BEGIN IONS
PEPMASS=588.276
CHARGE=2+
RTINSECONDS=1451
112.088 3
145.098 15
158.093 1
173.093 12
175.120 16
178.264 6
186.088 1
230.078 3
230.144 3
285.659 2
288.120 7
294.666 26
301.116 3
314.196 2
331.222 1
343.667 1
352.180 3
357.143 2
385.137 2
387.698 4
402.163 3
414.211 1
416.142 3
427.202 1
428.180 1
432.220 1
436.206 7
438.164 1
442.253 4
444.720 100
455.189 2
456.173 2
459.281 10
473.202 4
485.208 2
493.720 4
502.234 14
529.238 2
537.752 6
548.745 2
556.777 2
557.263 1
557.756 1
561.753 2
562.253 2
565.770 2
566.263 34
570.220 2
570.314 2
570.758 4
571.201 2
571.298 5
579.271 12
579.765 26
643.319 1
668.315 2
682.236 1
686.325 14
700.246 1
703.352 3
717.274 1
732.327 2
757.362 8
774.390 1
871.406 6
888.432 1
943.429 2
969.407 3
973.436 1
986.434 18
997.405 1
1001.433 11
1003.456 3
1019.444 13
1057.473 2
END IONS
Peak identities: 175.120 -> y1 +R, 331.222 -> y2 +R, 459.281 -> y3 +Q, 703.352 -> y5 +DE, 352.180 -> y5++, 774.390 -> y6 +A, 387.698 -> y6++, 888.432 -> y7 +N, 444.720 -> y7++, 1003.456 -> y8 +D, 502.234 -> y8++, 537.752 -> y9++ +A, 173.093 -> b2 +TA, 288.120 -> b3 +D, 402.163 -> b4 +N, 473.202 -> b5 +A, 717.274 -> b7 +DE, 1001.433 -> b9 +QR, 158.093 -> y1-NH3, 314.196 -> y2-NH3, 442.253 -> y3-NH3, 570.314 -> y4-H2O, 571.298 -> y4-NH3, 686.325 -> y5-NH3, 343.667 -> y5-NH3++, 757.362 -> y6-NH3, 871.406 -> y7-NH3, 436.206 -> y7-NH3++, 986.434 -> y8-NH3, 493.720 -> y8-NH3++, 1057.473 -> y9-NH3, 529.238 -> y9-NH3++, 385.137 -> b4-NH3, 455.189 -> b5-H2O, 456.173 -> b5-NH3, 570.220 -> b6-H2O, 571.201 -> b6-NH3, 700.246 -> b7-NH3, 145.098 -> a2, 973.436 -> a9, 579.271 -> prec-H2O++, 579.765 -> prec-NH3++, 186.088 -> int. NA, 230.078 -> int. DN, 301.116 -> int. ADN, 414.211 -> int. EQR, 416.142 -> int. DNAD, 112.088 -> imm R-NH3
Peptide: TADNADEQRR, very strong
Calculated mass: 1174.5327 Da
Explained intensity: 75%
Bond coverage: 8 of 9
Protein's organism: Rhizobium etli
Neutral mass: 1174.537 Da

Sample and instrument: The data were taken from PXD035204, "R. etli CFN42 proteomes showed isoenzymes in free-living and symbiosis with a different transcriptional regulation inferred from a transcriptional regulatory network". Sample source (organism): Rhizobium etli CFN 42. Conditions of this sample: strain: CFN42; material: bacteroids from root nodules; setting: symbiosis with Phaseolus vulgaris; time: 18 days post-inoculation. The peptides come from proteins digested with trypsin. The instrument in this experiment was LTQ; ions were fragmented by HCD.